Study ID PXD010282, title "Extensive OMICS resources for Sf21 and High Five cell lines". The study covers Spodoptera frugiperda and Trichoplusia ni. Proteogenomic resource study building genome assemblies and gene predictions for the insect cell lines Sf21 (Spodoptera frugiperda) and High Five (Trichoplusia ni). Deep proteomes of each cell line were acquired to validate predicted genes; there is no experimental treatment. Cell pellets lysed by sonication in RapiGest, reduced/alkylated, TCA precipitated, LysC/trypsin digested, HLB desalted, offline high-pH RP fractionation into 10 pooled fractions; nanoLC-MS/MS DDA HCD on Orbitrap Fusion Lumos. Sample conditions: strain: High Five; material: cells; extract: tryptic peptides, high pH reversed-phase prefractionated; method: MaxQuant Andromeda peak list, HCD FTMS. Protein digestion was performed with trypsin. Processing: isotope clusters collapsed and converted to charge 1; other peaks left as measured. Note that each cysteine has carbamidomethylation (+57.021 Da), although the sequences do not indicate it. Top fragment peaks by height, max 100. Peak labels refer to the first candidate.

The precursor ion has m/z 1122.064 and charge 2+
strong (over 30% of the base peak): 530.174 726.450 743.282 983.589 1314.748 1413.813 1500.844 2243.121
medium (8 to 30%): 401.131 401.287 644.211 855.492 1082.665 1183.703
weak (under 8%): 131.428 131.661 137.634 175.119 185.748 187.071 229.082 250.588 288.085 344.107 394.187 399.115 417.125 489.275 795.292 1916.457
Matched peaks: y1 = 175.119 | y3 = 401.287 | y6 = 726.450 | y7 = 855.492 | y8 = 983.589 | y9 = 1082.665 | y10 = 1183.703 | y11 = 1314.748 | y12 = 1413.813 | y13 = 1500.844 | b2 = 229.082 | b3 = 344.107 | b4 = 401.131 | b5 = 530.174 | b6 = 644.211 | b7 = 743.282 | precursor = 2243.121 | int(GE) = 187.071 | int(DDG) = 288.085 | int(DDGE) = 417.125
Best match: [+42.0106]-ADDGENVSVMTVKEPLDLIR
Assignment confidence: firm, 99%
Alternatives: nothing close
Chemical formula: C95H159N25O35S | Theoretical neutral mass: 2242.1151 Da | Share of listed intensity explained: 93% | Backbone bonds with an ion: 15 of 19 | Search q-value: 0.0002